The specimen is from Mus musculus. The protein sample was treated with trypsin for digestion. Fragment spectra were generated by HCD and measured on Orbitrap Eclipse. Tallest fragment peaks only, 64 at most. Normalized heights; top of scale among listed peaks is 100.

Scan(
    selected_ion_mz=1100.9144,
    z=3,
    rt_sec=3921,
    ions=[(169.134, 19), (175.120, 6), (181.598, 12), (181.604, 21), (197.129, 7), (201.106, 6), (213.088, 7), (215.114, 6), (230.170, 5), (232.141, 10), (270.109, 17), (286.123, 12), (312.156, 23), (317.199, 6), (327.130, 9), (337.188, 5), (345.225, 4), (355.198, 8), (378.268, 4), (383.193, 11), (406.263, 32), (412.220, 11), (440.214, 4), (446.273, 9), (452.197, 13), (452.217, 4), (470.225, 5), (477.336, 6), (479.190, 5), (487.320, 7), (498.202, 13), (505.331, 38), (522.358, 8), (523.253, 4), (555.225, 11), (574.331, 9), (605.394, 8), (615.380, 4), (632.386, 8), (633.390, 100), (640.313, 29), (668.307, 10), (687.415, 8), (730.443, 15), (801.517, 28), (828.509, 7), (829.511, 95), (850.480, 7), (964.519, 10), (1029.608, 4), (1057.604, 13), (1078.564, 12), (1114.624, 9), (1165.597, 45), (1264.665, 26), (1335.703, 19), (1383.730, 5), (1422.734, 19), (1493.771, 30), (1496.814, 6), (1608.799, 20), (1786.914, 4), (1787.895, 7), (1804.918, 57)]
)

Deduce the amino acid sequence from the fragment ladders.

The precursor at m/z 1100.9144, charge 3+, has a neutral mass of 3299.721 Da.

y series (read from the C-terminus; start 19.018, water plus a proton):
y1 175.120: +156.102 = R
y2 232.141: +57.021 = G
y3 345.225: +113.084 = L/I
y4 446.273: +101.048 = T
y5 574.331: +128.058 = Q
y6 687.415: +113.084 = L/I
y7 850.480: +163.065 = Y
y8 964.519: +114.039 = N
y9 1078.564: +114.045 = N
y10 1165.597: +87.033 = S
y11 1264.665: +99.068 = V
y12 1335.703: +71.038 = A
y13 1422.734: +87.031 = S
y14 1493.771: +71.037 = A
y15 1608.799: +115.028 = D
y17 1804.918: +196.119 = a gap that could be P + V
From the final y ion to the whole peptide (MH+): 1495.81 = an unresolved gap

b ladder, starting at 1.007 for a proton, read from the N-terminus:
b1 406.263: +405.256 = T with the terminal +304.21
b2 505.331: +99.068 = V
b3 633.390: +128.059 = Q
b4 730.443: +97.053 = P
b5 829.511: +99.068 = V
b7 1057.604: +228.093 = a gap that could be D + L/I, or E + V, or M + P, or N + N
b8 1114.624: +57.020 = G
b? 1383.730: +269.106 = an unresolved gap
b? 1496.814: +113.084 = L/I

Putting the steps together: [+304.2071]-TVQPV<gap 228.093>G<gap 269.106>L<gap 196.119>DASAVSNNYLQTLGR. This is not a full sequence. Mass does not tell L from I, so L stands for either.

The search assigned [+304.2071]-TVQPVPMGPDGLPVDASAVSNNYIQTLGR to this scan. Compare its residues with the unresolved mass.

- PM: calculated 228.093, observed 228.093
- PDG: calculated 269.101, observed 269.106
- PV: calculated 196.121, observed 196.119
The whole peptide comes to 3299.714 Da, against 3299.721 measured.

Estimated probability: 0.99
Peak assignments:
- y1, 175.12
- y2, 232.14
- y3, 345.23
- y4, 446.27
- y5, 574.33
- y6, 687.42
- y7, 850.48
- y8, 964.52
- y9, 1078.56
- y10, 1165.60
- y11, 1264.67
- y12, 1335.70
- y13, 1422.73
- y14, 1493.77
- y15, 1608.80
- y17, 1804.92
- b1, 406.26
- b2, 505.33
- b3, 633.39
- b4, 730.44
- b5, 829.51
- b7, 1057.60
- b8, 1114.62
- b11, 1383.73
- b12, 1496.81
- y2-NH3, 215.11
- y17-H2O, 1786.91
- y17-NH3, 1787.90
- b2-H2O, 487.32
- b3-H2O, 615.38
- a1, 378.27
- a2, 477.34
- a3, 605.39
- a5, 801.52
- a7, 1029.61
- int PV-CO, 169.13
- int PV, 197.13
- int PD, 213.09
- int GPD, 270.11
- int PMG, 286.12
- int PVD, 312.16
- int GPDG, 327.13
- int PDGL, 383.19
- int PVDAS, 470.23
- int SNNY, 479.19
- int PMGPD, 498.20
- int PMGPDG, 555.23